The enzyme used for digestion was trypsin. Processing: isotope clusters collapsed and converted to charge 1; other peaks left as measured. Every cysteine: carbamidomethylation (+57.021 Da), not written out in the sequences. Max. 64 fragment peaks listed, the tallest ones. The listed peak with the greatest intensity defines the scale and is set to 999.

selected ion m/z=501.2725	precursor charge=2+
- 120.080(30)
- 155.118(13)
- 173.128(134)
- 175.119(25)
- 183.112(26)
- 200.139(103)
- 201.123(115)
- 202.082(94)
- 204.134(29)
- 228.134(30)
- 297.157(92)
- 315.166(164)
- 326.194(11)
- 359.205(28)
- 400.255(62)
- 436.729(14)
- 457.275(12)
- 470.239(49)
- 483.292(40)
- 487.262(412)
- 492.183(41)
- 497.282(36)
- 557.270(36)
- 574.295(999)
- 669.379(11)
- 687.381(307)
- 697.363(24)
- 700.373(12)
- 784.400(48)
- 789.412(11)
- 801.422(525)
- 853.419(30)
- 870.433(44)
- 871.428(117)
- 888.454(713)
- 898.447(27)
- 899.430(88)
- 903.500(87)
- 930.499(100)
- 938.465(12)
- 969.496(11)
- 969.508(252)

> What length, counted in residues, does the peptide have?
Length: 9 residues.

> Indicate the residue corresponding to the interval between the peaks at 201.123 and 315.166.
The gap amounts to 114.043; the matching residue is asparagine (N) at residue mass 114.043.

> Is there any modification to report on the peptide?
No, none.

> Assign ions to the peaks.
173.128: a2, 175.119: y1, 183.112: b2-H2O, 200.139: internal NI-CO, 201.123: b2, 202.082: internal SN, 228.134: internal NI, 297.157: b3-H2O, 315.166: b3, 470.239: y4-NH3, 487.262: y4, 557.270: y5-NH3, 574.295: y5, 687.381: y6, 784.400: y7-NH3, 801.422: y7, 871.428: y8-NH3, 888.454: y8

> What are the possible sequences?
ISNISPNTR 99%

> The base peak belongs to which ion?
m/z 574.295 is due to y5, that is, the last 5 residues (SPNTR), charge 1+.

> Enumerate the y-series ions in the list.
y1, y4, y5, y6, y7 and y8.